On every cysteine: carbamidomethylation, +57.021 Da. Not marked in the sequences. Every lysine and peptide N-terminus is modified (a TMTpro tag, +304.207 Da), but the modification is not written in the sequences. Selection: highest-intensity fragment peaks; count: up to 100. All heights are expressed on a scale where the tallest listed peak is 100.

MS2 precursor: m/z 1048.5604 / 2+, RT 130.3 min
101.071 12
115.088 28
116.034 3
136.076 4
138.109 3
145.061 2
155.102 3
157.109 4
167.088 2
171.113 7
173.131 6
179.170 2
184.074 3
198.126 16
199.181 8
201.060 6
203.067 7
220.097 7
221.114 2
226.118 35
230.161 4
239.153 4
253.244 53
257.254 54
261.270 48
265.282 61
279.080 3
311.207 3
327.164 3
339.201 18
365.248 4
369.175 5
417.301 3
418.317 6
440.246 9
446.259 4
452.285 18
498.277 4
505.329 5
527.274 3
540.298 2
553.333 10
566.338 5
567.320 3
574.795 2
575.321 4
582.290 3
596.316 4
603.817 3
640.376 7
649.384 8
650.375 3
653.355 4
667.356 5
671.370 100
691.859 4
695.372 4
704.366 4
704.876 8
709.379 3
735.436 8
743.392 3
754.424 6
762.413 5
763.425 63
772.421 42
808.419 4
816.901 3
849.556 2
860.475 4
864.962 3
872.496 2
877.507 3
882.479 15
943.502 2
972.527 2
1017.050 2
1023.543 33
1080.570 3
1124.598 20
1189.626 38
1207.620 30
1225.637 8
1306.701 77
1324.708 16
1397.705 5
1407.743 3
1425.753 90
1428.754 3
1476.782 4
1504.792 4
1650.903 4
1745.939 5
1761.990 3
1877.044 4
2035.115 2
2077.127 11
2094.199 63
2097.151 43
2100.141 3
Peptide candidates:
1. LSGSNPYTTVTPQIINS - very strong
Mods: only the fixed ones
Elemental formula: C86[13C]7H151N21[15N]2O31
Theoretical neutral mass: 2095.1122 Da
Intensity explained: 49%
Backbone bonds with an ion: 11 of 16
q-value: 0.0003
Precursor neutral mass: 2095.106 Da
Stretches of unproven order: L1-S2, G3-S4, P12-Q13, N16-S17
What each peak is:
y2	220.097
y4	446.259
y6	671.370
y7	772.421
y9	972.527
b2	505.329
b4	649.384
b5	763.425
b6	860.475
b7	1023.543
b8	1124.598
b9	1225.637
b10	1324.708
b11	1425.753
b15	1877.044
y2-NH3	203.067
y6-H2O	653.355
b9-H2O	1207.620
b10-H2O	1306.701
b11-H2O	1407.743
b12-H2O	1504.792
b14-H2O	1745.939
a5	735.436
internal SG	145.061
internal PQ	226.118
internal TPQ	327.164
internal PQI	339.201
internal PQII	452.285
imm(Q)	101.071
imm(Y)	136.076

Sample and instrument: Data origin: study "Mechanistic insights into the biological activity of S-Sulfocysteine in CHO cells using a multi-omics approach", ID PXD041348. Species sampled: Cricetulus griseus. Conditions of this sample: run type: fraction series; strain: CHO-K1 GS; material: cells; extract: tryptic peptides, high pH reversed-phase fraction; fraction: fraction 3. Cleavage enzyme: trypsin. Run on timsTOF Pro.